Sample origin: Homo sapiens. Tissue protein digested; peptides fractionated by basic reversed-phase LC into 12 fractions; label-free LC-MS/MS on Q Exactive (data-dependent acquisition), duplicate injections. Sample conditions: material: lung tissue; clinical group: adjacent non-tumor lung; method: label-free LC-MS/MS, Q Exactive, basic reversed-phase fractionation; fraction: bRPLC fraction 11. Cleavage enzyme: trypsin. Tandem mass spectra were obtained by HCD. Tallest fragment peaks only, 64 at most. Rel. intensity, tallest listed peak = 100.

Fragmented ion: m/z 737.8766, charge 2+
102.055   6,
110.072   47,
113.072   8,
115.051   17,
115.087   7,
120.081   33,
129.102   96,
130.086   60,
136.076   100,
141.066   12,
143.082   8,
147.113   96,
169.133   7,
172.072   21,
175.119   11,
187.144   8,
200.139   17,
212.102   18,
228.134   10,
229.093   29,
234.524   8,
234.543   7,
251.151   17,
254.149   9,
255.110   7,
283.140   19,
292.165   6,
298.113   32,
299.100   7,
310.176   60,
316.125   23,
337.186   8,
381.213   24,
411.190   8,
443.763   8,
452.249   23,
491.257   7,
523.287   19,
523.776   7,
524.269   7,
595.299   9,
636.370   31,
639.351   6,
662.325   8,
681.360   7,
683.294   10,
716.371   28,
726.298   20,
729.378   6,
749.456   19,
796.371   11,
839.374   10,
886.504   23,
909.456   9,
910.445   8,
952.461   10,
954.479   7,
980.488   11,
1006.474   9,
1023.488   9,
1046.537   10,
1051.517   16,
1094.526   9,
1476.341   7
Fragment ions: 147.11 = y1 +K, 310.18 = y2 +Y, 381.21 = y3 +A, 452.25 = y4 +A, 523.29 = y5 +A, 636.37 = y6 +L, 749.46 = y7 +I, 886.50 = y8 +H, 443.76 = y8++, 1046.54 = y9 +C[Carbamidomethyl], 523.78 = y9++, 115.05 = b1 +[Carbamyl]-A, 172.07 = b2 +G, 229.09 = b3 +G, 316.13 = b4 +S, 726.30 = b7 +LC[Carbamidomethyl]H, 839.37 = b8 +I, 952.46 = b9 +L, 129.10 = y1-H2O, 130.09 = y1-NH3, 292.17 = y2-H2O, 298.11 = b4-H2O, 411.19 = b8-H2O++, 115.09 = internal-AA-CO, 143.08 = internal-AA, 251.15 = internal-HI, 110.07 = immonium H, 136.08 = immonium Y
Interpretation: [Carbamyl]-AGGSLC[Carbamidomethyl]HILAAAYK
How sure: 99%
Modifications: carbamylation on the N-terminus and carbamidomethylation on C6
Monoisotopic mass: 1473.7398 Da
Precursor error: -0.8 ppm
Source protein: SWI/SNF complex subunit SMARCC2 (SMARCC2, Q8TAQ2)
Protein's organism: Homo sapiens
Observed mass: 1473.739 Da